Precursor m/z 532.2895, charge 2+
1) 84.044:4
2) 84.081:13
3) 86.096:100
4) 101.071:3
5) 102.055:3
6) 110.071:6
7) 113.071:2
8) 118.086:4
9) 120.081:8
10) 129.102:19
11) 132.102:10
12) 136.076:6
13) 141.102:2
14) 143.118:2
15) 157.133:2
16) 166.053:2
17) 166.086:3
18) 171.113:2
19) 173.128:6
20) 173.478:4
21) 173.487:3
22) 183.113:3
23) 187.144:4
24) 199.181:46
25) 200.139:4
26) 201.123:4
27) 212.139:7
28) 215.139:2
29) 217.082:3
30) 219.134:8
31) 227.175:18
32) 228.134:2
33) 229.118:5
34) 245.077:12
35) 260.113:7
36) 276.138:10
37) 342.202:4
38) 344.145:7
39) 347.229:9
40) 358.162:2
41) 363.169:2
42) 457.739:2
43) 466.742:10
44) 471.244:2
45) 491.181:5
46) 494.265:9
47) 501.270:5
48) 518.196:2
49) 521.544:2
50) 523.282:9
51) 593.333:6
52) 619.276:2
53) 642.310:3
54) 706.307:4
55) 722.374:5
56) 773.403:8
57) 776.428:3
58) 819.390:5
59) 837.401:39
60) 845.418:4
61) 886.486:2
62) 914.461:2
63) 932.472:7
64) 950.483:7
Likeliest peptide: LLDEVM(ox)KSL (high)
Calculated mass: 1062.5631 Da | Error: +1.3 ppm | Matched intensity: 74% | Backbone bonds with an ion: 8 of 8 | Organism: Homo sapiens | Order not fixed by the main ion series: none
What each peak is:
y1	132.102
y2	219.134
y3	347.229
y4	494.265
y5	593.333
y6	722.374
y7	837.401
y8	950.483
b2	227.175
b3	342.202
b4	471.244
b8	932.472
b8++	466.742
y2-H2O	201.123
y7-CH4SO	773.403
y7-H2O	819.390
y8-CH4SO	886.486
b8-H2O	914.461
b8-H2O++	457.739
a2	199.181
p-H2O++	523.282
int. DE-CO	217.082
int. LD	229.118
int. DE	245.077
int. M(ox)K	276.138
int. DEV	344.145
int. LDE	358.162
int. M(ox)KS	363.169
int. DEVM(ox)	491.181
imm. E-H2O	84.044
imm. K-NH3	84.081
imm. L/I	86.096
imm. E	102.055

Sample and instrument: This sample is of Homo sapiens origin. Experimental condition: run type: fraction series; strain: SK-N-MC expressing HLA-A*02:01; material: cells; health: Ewing sarcoma; treatment: interferon gamma; dose: 100 IU/mL; time: 24 h; extract: HLA class I peptides (bb7.2 immunoprecipitation); fraction: 7. Undigested sample; no protease applied. Instrument used: Orbitrap Fusion. Fragmentation used: HCD.